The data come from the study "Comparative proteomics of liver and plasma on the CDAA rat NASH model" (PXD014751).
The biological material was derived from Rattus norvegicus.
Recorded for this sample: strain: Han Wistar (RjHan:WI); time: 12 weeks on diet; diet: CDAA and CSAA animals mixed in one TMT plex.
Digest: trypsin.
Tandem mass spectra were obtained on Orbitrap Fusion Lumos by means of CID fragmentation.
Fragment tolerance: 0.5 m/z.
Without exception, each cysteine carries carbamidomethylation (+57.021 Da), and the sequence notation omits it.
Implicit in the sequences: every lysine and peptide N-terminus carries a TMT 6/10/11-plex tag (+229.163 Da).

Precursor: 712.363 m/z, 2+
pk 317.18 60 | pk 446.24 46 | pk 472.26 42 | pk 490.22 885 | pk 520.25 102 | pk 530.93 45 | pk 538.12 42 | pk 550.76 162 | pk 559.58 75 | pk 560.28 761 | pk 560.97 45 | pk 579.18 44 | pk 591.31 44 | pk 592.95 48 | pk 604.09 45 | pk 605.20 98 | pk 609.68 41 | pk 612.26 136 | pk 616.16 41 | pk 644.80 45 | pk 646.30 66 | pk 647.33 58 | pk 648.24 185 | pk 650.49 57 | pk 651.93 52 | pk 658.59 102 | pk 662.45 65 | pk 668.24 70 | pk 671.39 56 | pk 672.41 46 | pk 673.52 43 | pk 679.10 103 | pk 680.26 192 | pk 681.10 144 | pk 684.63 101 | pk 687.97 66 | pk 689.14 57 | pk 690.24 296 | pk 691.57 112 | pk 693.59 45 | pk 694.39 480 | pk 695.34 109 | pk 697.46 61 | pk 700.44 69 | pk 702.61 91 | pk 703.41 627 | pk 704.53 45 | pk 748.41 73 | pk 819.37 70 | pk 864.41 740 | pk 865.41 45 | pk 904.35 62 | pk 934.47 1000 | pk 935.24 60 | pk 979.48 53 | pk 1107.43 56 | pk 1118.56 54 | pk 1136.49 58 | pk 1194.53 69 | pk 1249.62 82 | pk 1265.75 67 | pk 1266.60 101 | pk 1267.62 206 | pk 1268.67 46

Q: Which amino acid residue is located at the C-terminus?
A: R, arginine.

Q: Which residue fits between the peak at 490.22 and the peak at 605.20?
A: The interval measures 114.98 and matches aspartate (D), residue mass 115.03.

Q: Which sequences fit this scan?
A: SQDSTADTTLR 0.99

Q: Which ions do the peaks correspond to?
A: b7 (934.47), y4 (490.22), b3 (560.28), y8 (864.41), prec-H2O++ (703.41), y5 (605.20), b10 (1249.62), b5 (748.41), b6 (819.37), b1 (317.18), b9 (1136.49), b4 (647.33), y10 (1107.43), b9-H2O (1118.56), y9 (979.48), y8 iso1 (865.41), y4-H2O (472.26)

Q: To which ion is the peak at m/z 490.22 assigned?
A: That's y4 at m/z 490.22, in other words the last 4 residues (TTLR), charge 1+.